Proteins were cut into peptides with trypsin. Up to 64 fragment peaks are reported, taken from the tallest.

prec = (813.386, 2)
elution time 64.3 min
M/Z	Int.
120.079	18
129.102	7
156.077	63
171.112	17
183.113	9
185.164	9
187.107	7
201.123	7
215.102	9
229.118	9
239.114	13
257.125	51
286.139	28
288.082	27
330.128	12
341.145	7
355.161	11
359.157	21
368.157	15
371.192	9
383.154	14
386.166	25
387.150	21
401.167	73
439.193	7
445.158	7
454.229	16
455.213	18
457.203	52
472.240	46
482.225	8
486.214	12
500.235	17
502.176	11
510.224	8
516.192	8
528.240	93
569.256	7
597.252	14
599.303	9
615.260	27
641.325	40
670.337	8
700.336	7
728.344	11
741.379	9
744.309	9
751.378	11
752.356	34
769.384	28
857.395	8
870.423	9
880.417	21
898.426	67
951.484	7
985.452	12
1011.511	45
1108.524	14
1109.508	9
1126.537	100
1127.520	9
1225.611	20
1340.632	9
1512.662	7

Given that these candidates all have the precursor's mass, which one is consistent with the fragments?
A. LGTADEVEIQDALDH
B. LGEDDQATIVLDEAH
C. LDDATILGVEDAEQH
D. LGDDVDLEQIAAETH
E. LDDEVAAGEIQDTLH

D = LGDDVDLEQIAAETH.

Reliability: 0.99
Fragment annotation:
- y_10+, 1126.537
- y_5+, 528.240
- b_4+, 401.167
- y_8+, 898.426
- y_1+, 156.077
- y_4+, 457.203
- y_2+, 257.125
- a_5+, 472.240
- y_9+, 1011.511
- y_6+, 641.325
- y_7-NH3+, 752.356
- y_7+, 769.384
- b_3+, 286.139
- internal-GDD, 288.082
- b_6+, 615.260
- y_3+, 386.166
- internal-GDDV, 387.150
- y_8-H2O+, 880.417
- y_11+, 1225.611
- b_5+, 500.235
- b_2+, 171.112
- y_3-H2O+, 368.157
- b_6-H2O+, 597.252
- b_4-H2O+, 383.154
- y_10-H2O+, 1108.524
- y_2-H2O+, 239.114
- internal-DDV, 330.128
- b_9+, 985.452
- y_7-H2O+, 751.378
- b_7+, 728.344
- internal-DL, 229.118
- internal-DV, 215.102
- internal-LEQ, 371.192
- y_10-NH3+, 1109.508
- y_12+, 1340.632
- b_8+, 857.395
- b_5-H2O+, 482.225
- internal-DV-CO, 187.107
- internal-DL-CO, 201.123
- internal-DDVD, 445.158
- y_4-H2O+, 439.193